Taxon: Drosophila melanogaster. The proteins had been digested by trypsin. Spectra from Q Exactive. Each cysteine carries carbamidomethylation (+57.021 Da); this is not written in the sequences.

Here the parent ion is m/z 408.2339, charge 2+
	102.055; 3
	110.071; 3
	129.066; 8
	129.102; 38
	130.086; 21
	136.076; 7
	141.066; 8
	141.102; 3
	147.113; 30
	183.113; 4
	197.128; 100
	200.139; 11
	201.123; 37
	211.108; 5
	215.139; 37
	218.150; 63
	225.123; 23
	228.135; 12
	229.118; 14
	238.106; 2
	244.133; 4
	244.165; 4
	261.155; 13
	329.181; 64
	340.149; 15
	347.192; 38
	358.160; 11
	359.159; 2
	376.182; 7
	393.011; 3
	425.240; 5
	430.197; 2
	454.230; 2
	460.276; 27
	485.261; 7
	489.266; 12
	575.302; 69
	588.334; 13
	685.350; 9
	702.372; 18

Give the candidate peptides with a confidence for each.
#1 INVLDNK (0.99)

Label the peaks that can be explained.
147.113 is y1; 261.155 is y2; 376.182 is y3; 489.266 is y4; 588.334 is y5; 702.372 is y6; 228.135 is b2; 129.102 is y1-18; 130.086 is y1-17; 359.159 is y3-17; 685.350 is y6-17; 211.108 is b2-17; 200.139 is a2